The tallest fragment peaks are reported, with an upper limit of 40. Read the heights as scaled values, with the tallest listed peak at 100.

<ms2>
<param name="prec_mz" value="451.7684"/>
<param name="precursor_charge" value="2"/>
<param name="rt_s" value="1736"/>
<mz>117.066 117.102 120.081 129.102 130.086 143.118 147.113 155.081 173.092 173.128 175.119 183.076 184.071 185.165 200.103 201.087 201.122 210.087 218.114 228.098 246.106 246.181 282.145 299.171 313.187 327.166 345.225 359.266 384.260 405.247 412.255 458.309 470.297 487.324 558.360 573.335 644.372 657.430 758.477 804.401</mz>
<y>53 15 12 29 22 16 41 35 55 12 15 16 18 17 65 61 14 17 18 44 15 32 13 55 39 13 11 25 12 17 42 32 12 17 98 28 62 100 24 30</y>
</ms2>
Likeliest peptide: (cam)-STVAQLVK
Confidence: 85%
Close rivals: other, 15%
Modified residues: carbamidomethylation on the N-terminus
Theoretical neutral mass: 901.5233 Da
Mass error: -1.1 ppm
Share of listed intensity explained: 62%
Cleavages seen: 7 of 7
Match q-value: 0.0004
Neutral mass: 901.522 Da
Residues whose order the peaks leave open: none
What each peak is: 147.113 y_1+ | 246.181 y_2+ | 359.266 y_3+ | 487.324 y_4+ | 558.360 y_5+ | 657.430 y_6+ | 758.477 y_7+ | 246.106 b_2+ | 129.102 y_1-H2O+ | 130.086 y_1-NH3+ | 470.297 y_4-NH3+ | 228.098 b_2-H2O+ | 327.166 b_3-H2O+ | 117.066 a_1+ | 218.114 a_2+ | 173.128 TV-CO internal | 200.103 AQ internal | 201.122 TV internal | 299.171 VAQ internal | 313.187 AQL internal | 412.255 VAQL internal

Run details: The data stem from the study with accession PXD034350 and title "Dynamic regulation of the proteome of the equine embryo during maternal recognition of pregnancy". Material from Equus caballus was analysed. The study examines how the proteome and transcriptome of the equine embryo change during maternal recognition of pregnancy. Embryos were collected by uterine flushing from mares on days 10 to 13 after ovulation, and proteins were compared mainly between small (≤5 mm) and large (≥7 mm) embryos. Recorded for this sample: material: embryo (conceptus). The protease used was trypsin. Mass spectrometer: Q Exactive HF. Fragmentation method: HCD.